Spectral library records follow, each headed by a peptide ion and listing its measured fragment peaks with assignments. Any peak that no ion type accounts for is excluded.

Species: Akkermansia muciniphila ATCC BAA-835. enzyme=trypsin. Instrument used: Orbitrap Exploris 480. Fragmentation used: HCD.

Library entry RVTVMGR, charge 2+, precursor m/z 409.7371
104.053; 6.6 = imm M
112.087; 10.5 = imm R-NH3
157.108; 7.7 = y1-H2O
158.092; 15.8 = y1-NH3
173.128; 12.2 = int. VT-CO
175.119; 22.3 = y1
201.124; 6.0 = int. VT
215.114; 11.3 = y2-NH3
232.141; 2.9 = y2
239.151; 2.9 = b2-NH3
256.176; 2.8 = b2
346.156; 7.7 = y3-NH3
357.226; 3.9 = b3
363.181; 4.0 = y3
400.732; 8.7 = prec-H2O²⁺
401.223; 100.0 = prec-NH3²⁺
428.300; 5.4 = a4
439.271; 3.3 = b4-NH3
456.291; 19.1 = b4
462.246; 7.7 = y4
563.294; 40.0 = y5
570.306; 4.6 = b5-NH3
587.333; 21.7 = b5
616.360; 3.8 = a6
627.328; 3.8 = b6-NH3
644.355; 18.7 = b6
662.365; 41.6 = y6
Confidence: confident

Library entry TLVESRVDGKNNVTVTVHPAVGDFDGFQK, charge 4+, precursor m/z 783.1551
101.071; 9.1 = imm Q
110.071; 44.8 = imm H
120.081; 17.9 = imm F
129.102; 18.6 = y1-H2O
141.102; 7.0 = int. PA-CO
147.113; 11.0 = y1
169.097; 14.4 = int. PA
187.144; 100.0 = a2
215.139; 49.9 = b2
258.144; 8.2 = y2-NH3
275.171; 6.7 = y2
314.207; 6.6 = b3
479.262; 22.7 = y4
538.297; 7.1 = b15³⁺
590.785; 57.4 = y11²⁺
600.321; 10.1 = b11²⁺
650.312; 7.3 = y12-H2O²⁺
650.683; 9.7 = b18³⁺
657.345; 10.5 = b12²⁺
659.314; 10.7 = y12²⁺
706.713; 11.5 = b20³⁺
706.878; 9.1 = b13²⁺
741.361; 16.1 = y6
744.048; 7.3 = y21³⁺
759.371; 8.6 = y14²⁺
778.655; 5.8 = prec-H2O⁴⁺
778.899; 15.3 = prec-NH3⁴⁺
779.150; 21.3 = prec-NH3⁴⁺ M+1
808.907; 7.1 = y15²⁺
848.455; 9.8 = b16-H2O²⁺
859.433; 43.1 = y16²⁺
884.461; 8.4 = b25³⁺
896.459; 7.5 = y25³⁺
898.485; 8.4 = b17-NH3²⁺
900.478; 24.6 = b8
903.464; 9.3 = b26³⁺
906.996; 10.8 = b17²⁺
908.968; 11.0 = y17²⁺
913.402; 28.9 = y8
939.474; 18.8 = y26³⁺
965.989; 9.8 = y18²⁺
966.497; 17.2 = y18²⁺ M+1
972.496; 50.7 = y27³⁺
975.525; 41.9 = b18²⁺
1012.475; 25.8 = y9
1023.010; 9.0 = y19²⁺
1083.515; 14.9 = y10
1085.593; 11.1 = b10
1180.565; 60.8 = y11
1317.621; 8.5 = y12
Confidence: confident